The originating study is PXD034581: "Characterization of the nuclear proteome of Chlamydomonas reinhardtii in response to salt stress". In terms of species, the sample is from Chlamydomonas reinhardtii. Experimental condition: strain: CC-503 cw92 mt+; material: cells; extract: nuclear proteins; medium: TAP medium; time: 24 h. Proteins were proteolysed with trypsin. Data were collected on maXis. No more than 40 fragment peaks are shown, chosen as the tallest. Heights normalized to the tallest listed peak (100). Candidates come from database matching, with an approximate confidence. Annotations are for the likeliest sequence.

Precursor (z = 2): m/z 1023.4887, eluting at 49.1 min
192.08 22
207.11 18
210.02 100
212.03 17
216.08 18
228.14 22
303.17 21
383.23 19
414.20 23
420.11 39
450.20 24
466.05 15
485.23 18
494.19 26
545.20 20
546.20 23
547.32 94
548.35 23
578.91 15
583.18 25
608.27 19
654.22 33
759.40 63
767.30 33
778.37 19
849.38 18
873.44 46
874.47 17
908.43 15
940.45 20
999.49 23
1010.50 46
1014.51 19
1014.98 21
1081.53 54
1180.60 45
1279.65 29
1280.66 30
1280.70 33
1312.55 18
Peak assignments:
| m/z | ion |
|---|---|
| 547.32 | y5+ |
| 759.40 | y7+ +PD |
| 873.44 | y8+ +N |
| 1010.50 | y9+ +H |
| 1081.53 | y10+ +A |
| 1180.60 | y11+ +V |
| 1279.65 | y12+ +V |
| 420.11 | b4+ |
| 583.18 | b5+ +Y |
| 654.22 | b6+ +A |
| 767.30 | b7+ +I |
| 1014.98 | precursor-NH3++ |
| 1280.66 | y12+ isotope |
Assignment: C(+57.02)SGDYAIVVAHNPDTGITR
Probability: 99%
Elemental formula: C86H136N26O30S; Error: -0.4 ppm; Bonds covered: 10 of 18; Protein: Uncharacterized protein (CHLRE_12g535851v5, A0A2K3D552); Location: 157-175; Organism: Chlamydomonas reinhardtii; Observed mass: 2044.963 Da